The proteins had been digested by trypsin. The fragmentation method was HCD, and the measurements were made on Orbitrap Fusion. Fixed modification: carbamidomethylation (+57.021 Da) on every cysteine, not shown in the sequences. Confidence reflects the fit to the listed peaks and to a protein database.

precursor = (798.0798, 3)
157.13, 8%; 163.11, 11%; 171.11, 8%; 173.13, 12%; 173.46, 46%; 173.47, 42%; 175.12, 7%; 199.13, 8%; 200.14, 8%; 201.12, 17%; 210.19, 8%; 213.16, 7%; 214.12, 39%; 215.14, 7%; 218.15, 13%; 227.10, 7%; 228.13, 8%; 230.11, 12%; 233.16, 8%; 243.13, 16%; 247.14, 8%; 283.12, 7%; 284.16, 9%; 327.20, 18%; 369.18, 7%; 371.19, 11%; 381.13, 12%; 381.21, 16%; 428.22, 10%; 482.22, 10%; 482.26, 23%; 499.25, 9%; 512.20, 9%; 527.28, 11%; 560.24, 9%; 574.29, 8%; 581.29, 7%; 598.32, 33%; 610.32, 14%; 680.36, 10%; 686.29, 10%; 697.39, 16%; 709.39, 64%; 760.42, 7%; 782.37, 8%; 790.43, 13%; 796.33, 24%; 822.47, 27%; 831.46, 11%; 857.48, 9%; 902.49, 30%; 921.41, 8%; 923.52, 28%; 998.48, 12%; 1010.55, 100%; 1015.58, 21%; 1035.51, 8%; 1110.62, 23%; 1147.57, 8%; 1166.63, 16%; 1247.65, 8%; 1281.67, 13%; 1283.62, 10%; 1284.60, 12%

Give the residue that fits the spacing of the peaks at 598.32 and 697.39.
A gap of 99.07 fits valine (V), residue mass 99.07.

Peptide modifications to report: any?
No modifications to list.

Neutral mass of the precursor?
With 1.00728 as the proton mass, (m/z − 1.00728) × 3 = 2391.218 Da.

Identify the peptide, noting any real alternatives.
VNIEAAVEDGLDGVSTIVQTYAK, very strong, 99%

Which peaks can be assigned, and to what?
218.15 = y(2)+; 381.21 = y(3)+; 482.26 = y(4)+; 610.32 = y(5)+; 709.39 = y(6)+; 822.47 = y(7)+; 923.52 = y(8)+; 1010.55 = y(9)+; 1166.63 = y(11)+; 1281.67 = y(12)+; 214.12 = b(2)+; 327.20 = b(3)+; 527.28 = b(5)+; 598.32 = b(6)+; 697.39 = b(7)+; 998.48 = b(10)+; 1283.62 = b(13)+; 200.14 = y(2)-H2O+; 201.12 = y(2)-NH3+; 581.29 = b(6)-NH3+; 680.36 = b(7)-NH3+; 171.11 = int(AV); 213.16 = int(IV); 215.14 = int(TI); 228.13 = int(NI); 230.11 = int(QT); 243.13 = int(IE); 371.19 = int(EAAV); 428.22 = int(NIEA)

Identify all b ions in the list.
b2, b3, b5, b6, b7, b10 and b13.